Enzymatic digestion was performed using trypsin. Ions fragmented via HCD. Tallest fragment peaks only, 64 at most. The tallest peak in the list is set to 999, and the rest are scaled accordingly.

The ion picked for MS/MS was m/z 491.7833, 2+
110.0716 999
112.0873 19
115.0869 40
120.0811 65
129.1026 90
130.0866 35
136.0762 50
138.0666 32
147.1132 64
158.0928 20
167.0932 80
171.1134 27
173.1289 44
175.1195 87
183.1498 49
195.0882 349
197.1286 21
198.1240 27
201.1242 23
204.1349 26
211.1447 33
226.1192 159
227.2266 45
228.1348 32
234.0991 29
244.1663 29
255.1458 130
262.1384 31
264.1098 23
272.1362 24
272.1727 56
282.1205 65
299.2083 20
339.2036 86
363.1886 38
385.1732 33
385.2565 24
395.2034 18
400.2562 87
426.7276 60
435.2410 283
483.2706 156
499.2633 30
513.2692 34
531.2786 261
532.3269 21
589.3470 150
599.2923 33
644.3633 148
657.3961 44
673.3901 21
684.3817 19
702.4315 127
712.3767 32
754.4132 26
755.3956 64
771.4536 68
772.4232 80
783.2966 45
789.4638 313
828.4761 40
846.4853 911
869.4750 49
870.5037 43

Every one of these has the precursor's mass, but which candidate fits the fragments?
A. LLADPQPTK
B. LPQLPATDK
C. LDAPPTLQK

B = LPQLPATDK. The matched b and y ions number 3 for A, 10 for B and 3 for C.

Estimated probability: 0.99
Annotated peaks:
ion	m/z
y8^2+	435.2410
y5	531.2786
parent-17^2+	483.2706
y6	644.3633
y1-18	129.1026
b3	339.2036
y7	772.4232
y1	147.1132
y7-17	755.3956
y8-17^2+	426.7276
a2	183.1498
y8	869.4750
y3	363.1886
y1-17	130.0866
y5-18	513.2692
b2	211.1447
internal PATD	385.1732
y2	262.1384
y7-18	754.4132
Likely interfering peptide: HGSLGFLPR, 2+, precursor 492.28. Ions: y1 175.1195, b2 195.0882, y2 272.1727, b3 282.1205, y3 385.2565, b4 395.2034, y4 532.3269, y5 589.3470, b6 599.2923, y6 702.4315, b7 712.3767, y7 789.4638, y8 846.4853